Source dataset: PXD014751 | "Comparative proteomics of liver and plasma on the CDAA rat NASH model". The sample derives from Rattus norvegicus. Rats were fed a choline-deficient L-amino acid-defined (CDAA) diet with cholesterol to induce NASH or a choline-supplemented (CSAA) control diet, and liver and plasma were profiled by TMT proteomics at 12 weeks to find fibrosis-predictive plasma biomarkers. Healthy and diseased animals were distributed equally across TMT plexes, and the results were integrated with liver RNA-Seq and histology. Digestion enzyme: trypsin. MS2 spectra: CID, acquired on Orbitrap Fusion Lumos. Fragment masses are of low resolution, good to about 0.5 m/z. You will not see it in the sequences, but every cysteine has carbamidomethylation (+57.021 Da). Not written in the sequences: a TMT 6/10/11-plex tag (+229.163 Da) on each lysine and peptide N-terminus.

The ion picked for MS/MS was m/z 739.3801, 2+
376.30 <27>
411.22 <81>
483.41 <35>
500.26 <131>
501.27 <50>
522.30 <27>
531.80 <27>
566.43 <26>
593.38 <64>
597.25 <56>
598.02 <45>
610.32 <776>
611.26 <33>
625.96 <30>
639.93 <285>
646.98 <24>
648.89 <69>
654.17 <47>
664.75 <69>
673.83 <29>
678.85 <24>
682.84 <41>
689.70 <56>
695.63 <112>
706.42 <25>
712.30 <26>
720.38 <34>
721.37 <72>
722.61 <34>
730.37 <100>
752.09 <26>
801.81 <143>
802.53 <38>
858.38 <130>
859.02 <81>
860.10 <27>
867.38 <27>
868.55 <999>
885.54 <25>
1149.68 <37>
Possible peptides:
#1 SIYFQPPSFY - 65%
Neutral mass: 1476.746 Da
Fragment annotation: 593.38 [b3+], 610.32 [y5+], 611.26 [y5+ 13C], 720.38 [y6-H2O+], 721.37 [y6-NH3+], 730.37 [parent-H2O++], 867.38 [y7-H2O+], 868.55 [b5+], 885.54 [y7+], 1149.68 [b8+]